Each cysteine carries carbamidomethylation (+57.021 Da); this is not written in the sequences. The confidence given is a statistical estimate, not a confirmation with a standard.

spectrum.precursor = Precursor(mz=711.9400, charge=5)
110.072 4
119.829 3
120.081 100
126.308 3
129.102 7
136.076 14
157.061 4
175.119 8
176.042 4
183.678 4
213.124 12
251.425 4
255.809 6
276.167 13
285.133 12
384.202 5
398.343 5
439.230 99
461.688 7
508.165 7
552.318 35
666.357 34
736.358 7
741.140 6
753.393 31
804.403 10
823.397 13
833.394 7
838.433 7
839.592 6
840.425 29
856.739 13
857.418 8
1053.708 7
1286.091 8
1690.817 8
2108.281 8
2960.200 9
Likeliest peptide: (pyro)-QEIKRLSTEHSSVSEYHPADGYAFSSNIYTR [0.90]
Mods: cyclisation to pyroglutamate on the N-terminus
Elemental formula: C156H231N43O53
Share of listed intensity explained: 69%
Backbone bonds with an ion: 8 of 30
Measured neutral mass: 3554.664 Da
Annotated peaks:
  110.072 Imm-H
  120.081 Imm-F
  136.076 Imm-Y
  175.119 y1+
  276.167 y2+
  439.230 y3+
  552.318 y4+
  666.357 y5+
  736.358 y6-NH3+
  753.393 y6+
  823.397 y7-NH3+
  833.394 b22+++
  840.425 y7+

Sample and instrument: The sample comes from Homo sapiens. Proteins were proteolysed with trypsin. These are HCD spectra.